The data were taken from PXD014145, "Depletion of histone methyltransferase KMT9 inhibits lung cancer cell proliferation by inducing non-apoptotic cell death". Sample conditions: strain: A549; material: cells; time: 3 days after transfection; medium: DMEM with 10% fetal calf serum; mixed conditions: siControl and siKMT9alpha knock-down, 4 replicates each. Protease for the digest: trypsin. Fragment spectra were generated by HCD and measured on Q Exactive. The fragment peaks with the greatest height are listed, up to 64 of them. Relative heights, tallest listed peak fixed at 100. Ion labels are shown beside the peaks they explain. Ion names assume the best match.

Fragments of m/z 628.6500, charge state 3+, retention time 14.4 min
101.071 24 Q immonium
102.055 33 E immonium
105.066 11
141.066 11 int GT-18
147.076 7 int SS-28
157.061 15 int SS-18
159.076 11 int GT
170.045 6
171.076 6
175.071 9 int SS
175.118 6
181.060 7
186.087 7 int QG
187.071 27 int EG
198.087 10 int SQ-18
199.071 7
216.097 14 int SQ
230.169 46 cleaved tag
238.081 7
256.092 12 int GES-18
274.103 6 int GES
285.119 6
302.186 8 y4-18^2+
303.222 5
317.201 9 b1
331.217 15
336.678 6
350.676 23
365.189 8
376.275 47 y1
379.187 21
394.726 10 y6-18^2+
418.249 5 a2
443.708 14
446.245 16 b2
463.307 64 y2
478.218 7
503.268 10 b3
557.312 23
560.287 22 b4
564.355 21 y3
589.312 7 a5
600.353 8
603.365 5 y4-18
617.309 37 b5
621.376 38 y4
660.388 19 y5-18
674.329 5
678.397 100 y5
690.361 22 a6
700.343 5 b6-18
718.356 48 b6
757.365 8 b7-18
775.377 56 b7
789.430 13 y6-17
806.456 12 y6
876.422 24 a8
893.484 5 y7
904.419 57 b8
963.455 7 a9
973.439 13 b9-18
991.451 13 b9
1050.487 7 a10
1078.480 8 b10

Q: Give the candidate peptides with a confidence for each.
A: [+229.1629]-SEGGGTGESSQGGTSK[+229.1629]
Certainty: very strong, 99%

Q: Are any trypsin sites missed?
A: No missed cleavages.

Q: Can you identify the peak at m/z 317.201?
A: The signal at m/z 317.201 is annotated b1: the first residue (S), charge 1+.